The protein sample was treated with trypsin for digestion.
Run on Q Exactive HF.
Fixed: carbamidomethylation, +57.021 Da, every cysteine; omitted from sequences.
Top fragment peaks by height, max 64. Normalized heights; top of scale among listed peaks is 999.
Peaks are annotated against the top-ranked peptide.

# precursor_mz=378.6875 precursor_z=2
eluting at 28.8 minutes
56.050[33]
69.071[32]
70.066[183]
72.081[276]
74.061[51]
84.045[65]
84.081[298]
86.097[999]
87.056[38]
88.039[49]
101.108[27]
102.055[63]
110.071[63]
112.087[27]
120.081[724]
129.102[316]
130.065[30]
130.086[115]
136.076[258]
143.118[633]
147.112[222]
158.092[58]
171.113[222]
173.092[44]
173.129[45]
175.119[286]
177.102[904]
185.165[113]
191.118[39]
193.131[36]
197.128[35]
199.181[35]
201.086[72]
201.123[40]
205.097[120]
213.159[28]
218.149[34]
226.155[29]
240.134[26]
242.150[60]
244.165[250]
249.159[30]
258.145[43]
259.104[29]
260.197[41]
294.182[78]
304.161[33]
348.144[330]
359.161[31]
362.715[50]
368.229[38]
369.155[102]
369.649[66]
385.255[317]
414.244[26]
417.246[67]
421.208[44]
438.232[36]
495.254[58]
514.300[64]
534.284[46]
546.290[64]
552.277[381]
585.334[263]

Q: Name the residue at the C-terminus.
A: K = lysine.

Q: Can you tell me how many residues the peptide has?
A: Number of residues: 8.

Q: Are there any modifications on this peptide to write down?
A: No modifications to list.

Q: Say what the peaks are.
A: K-NH3 immonium 84.08, K immonium 101.11, F immonium 120.08, y1-H2O 129.10, y1-NH3 130.09, y1 147.11, a2 177.10, b2 205.10, internal GGGS 259.10, y2 294.18, y4-NH3 421.21, y4 438.23, y5 495.25, y6 552.28

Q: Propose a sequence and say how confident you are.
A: GFGGGSFK - 99%

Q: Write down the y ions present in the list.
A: y1, y2, y4, y5 and y6.

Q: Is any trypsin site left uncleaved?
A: Zero.